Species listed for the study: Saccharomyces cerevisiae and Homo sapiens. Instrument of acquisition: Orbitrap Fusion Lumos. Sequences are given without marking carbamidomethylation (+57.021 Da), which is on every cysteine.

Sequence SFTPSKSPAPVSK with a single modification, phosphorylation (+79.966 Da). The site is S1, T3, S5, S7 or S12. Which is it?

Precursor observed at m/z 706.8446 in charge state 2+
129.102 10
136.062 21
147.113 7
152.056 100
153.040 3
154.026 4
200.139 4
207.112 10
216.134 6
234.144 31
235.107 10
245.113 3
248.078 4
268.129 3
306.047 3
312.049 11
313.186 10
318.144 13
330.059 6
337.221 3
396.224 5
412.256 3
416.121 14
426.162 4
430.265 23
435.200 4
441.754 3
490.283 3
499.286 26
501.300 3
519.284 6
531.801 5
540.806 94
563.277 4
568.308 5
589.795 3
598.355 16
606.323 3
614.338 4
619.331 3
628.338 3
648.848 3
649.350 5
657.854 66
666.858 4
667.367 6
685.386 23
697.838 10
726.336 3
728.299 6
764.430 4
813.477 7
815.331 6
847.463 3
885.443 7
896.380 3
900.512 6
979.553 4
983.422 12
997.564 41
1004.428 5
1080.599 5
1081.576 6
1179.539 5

The site of modification is T3; the peptide is SFT[Phospho]PSKSPAPVSK. The modification must be on T3, not on S1, to fit b2 at 235.107 and y11++ at 589.795. A fit to b3 at 416.121, y10++ at 499.286 and y10 at 997.564 is obtained with T3 and not with S5. For y10++ at 499.286, y7 at 685.386 and y10 at 997.564, T3 gives a match and placement on S7 gives none.

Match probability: 0.99
Annotated peaks:
540.806 → y11-H3PO4++
657.854 → parent-H3PO4++
997.564 → y10
234.144 → y2
499.286 → y10++
430.265 → y4
685.386 → y7
598.355 → y6
416.121 → b3
318.144 → b3-H3PO4
983.422 → b9
129.102 → y1-H2O
207.112 → a2
697.838 → parent-H2O++
313.186 → internal PSK
235.107 → b2
813.477 → y8
147.113 → y1
885.443 → b9-H3PO4
216.134 → y2-H2O
815.331 → b7
900.512 → y9
728.299 → b6
1080.599 → y11-H3PO4
1179.539 → b11
568.308 → internal PSKSPA
979.553 → y10-H2O
614.338 → y12-H3PO4++
412.256 → y4-H2O
490.283 → y10-H2O++
589.795 → y11++
441.754 → y9-H2O++
501.300 → y5